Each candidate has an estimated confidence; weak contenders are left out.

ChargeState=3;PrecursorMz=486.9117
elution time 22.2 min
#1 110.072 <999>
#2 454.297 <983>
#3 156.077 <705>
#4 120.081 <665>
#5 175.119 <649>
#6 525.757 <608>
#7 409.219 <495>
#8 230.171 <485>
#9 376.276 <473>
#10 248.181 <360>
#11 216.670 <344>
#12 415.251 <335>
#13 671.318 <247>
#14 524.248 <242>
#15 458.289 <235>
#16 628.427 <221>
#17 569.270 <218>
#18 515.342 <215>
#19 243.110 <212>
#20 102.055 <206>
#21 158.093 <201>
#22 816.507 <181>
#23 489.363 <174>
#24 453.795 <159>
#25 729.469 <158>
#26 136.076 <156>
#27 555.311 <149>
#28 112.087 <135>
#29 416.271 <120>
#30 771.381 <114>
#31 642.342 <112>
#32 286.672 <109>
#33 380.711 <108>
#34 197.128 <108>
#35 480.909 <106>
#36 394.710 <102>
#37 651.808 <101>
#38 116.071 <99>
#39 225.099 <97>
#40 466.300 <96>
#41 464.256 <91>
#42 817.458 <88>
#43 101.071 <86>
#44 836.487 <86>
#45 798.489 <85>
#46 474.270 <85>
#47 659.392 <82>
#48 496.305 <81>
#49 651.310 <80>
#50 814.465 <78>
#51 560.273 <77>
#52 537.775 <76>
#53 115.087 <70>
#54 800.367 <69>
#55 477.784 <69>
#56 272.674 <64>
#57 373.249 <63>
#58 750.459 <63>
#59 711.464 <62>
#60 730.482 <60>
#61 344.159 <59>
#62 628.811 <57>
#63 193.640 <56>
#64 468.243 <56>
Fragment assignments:
175.119 → y1
409.219 → y3
524.248 → y4
671.318 → y5
800.367 → y6
193.640 → b1^2+
286.672 → b3^2+
394.710 → b5^2+
468.243 → b6^2+
525.757 → b7^2+
569.270 → b8^2+
158.093 → y1-NH3
555.311 → b3-NH3
642.342 → b4-NH3
771.381 → b5-NH3
560.273 → b8-H2O^2+
480.909 → p-H2O^3+
102.055 → immonium E
112.087 → immonium R-NH3
120.081 → immonium F
230.171 → tag ion
Assignment: [TMT6plex]-RGESEFDSFR
How sure: almost certain, 99%
Mods: a TMT 6/10/11-plex tag on the N-terminus
Intensity explained: 39%
Taxon: Rattus norvegicus
Neutral mass: 1457.713 Da
Stretches of unproven order: G2-E3

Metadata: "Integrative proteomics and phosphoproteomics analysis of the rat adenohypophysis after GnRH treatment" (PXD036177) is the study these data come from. The material is from Rattus norvegicus. The sample: material: adenohypophysis; multiplexed conditions: negative control and GnRH (gonadorelin) treated. Enzymatic digestion was performed using trypsin. Tandem mass spectra were obtained on Q Exactive HF by means of HCD fragmentation.